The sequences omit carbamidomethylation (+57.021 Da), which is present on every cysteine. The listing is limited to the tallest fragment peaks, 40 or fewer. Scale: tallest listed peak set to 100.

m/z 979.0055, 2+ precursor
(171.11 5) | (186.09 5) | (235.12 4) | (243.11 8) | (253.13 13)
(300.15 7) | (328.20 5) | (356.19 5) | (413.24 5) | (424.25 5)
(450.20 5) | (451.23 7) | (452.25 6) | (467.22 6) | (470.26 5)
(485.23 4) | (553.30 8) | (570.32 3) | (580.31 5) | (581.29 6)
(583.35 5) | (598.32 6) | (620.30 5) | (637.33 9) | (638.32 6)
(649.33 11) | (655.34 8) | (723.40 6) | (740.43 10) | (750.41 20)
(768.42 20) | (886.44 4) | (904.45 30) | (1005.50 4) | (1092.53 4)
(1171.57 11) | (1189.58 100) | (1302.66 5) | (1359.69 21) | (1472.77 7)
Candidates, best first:
* GQGLELGLPSTPGTPTPTPH 99%
Modified residues: none | Elemental formula: C86H137N23O29 | Calculated monoisotopic mass: 1955.9953 Da | Source protein: Neural proliferation differentiation and control protein 1 (NPDC1, Q9NQX5) | Measured neutral mass: 1955.996 Da | Residues the ladder does not order: G1-Q2, P12-T14, P15-T16, P17-T18, P19-H20
Peak identities:
253.13 → y_2
451.23 → y_4
649.33 → y_6
904.45 → y_9
1005.50 → y_10
1092.53 → y_11
1189.58 → y_12
1302.66 → y_13
1359.69 → y_14
1472.77 → y_15
186.09 → b_2
243.11 → b_3
356.19 → b_4
485.23 → b_5
598.32 → b_6
655.34 → b_7
768.42 → b_8
235.12 → y_2-H2O
886.44 → y_9-H2O
1171.57 → y_12-H2O
467.22 → b_5-H2O
580.31 → b_6-H2O
581.29 → b_6-NH3
637.33 → b_7-H2O
750.41 → b_8-H2O
328.20 → a_4
570.32 → a_6
740.43 → a_8
171.11 → internal GL
300.15 → internal GLE
413.24 → internal GLEL

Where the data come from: The analysed material came from Homo sapiens. Fragmentation technique: HCD.